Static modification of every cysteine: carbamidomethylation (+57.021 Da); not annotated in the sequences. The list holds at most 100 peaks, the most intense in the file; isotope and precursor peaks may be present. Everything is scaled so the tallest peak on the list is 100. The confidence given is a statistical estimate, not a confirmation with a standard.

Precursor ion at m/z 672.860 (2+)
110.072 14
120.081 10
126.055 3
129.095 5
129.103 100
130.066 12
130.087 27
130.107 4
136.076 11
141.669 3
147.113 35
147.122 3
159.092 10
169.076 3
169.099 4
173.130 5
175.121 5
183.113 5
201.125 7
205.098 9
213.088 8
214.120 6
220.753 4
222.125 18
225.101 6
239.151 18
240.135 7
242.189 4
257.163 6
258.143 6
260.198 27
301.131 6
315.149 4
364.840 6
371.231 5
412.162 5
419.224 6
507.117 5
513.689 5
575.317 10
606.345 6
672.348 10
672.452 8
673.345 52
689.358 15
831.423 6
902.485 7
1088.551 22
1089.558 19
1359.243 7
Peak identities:
129.103,y1-H2O
147.113,y1
260.198,y2
130.087,y1-NH3
1088.551,y8
1089.558,y8+i
239.151,b2-H2O
689.358,y5
575.317,y4
159.092,W immonium
902.485,y7
240.135,b2-NH3
257.163,b2
371.231,y3-H2O
242.189,y2-H2O
130.107,y1-H2O+i
ID: KQWNVNWEIK
Certainty: very strong, 99%
Chemical formula: C63H93N17O16
Calculated monoisotopic mass: 1343.6986 Da
Intensity explained: 53%
Bonds covered: 6 of 9
From protein: Fermitin family homolog 2 (FERMT2, Q96AC1)
Location: 613-622
Taxon: Homo sapiens
Measured neutral mass: 1343.705 Da
Order not fixed by the main ion series: K1-Q2, N4-V5, W7-E8

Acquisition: The sample comes from Homo sapiens. Fragmentation method: HCD.